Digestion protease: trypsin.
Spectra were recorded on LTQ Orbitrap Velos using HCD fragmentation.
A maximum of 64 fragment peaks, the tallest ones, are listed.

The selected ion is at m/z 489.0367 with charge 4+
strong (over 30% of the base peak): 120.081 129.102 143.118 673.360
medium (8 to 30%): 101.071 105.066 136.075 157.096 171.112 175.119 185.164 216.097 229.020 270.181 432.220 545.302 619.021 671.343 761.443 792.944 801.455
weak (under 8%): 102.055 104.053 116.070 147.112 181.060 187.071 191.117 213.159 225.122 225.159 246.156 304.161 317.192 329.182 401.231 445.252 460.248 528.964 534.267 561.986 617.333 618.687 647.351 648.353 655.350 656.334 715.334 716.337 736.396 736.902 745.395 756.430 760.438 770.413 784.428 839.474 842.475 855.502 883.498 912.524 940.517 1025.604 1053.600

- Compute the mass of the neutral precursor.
  1952.118 Da. Working: subtract the proton mass 1.00728 from the m/z, then multiply by 4.

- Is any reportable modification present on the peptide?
  No, there is none to report.

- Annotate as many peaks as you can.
  129.102 [a2+], 143.118 [internal-GL-CO], 673.360 [y5+], 175.119 [y1+], 801.455 [y6+], 545.302 [y4+], 185.164 [internal-LV-CO], 171.112 [internal-GL], 270.181 [b3+], 432.220 [y3+], 157.096 [b2+], 101.071 [Q immonium], 792.944 [y14++], 619.021 [y17+++ isotope], 842.475 [y15++], 102.055 [E immonium], 784.428 [y6-NH3+], 656.334 [y5-NH3+], 655.350 [y5-H2O+], 561.986 [y15+++], 736.902 [y13++ isotope], 213.159 [internal-LV], 401.231 [y6++], 618.687 [y17+++], 187.071 [internal-GE], 304.161 [y2+], 528.964 [y14+++], 736.396 [y13++]

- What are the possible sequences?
  1. VGLVIGRGGETIKQLQER	99%

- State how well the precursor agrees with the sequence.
  Calculated m/z 489.0365 implies an error of +0.5 ppm.

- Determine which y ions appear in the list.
  y1, y2, y3, y4, y5, y6, y13, y14, y15 and y17.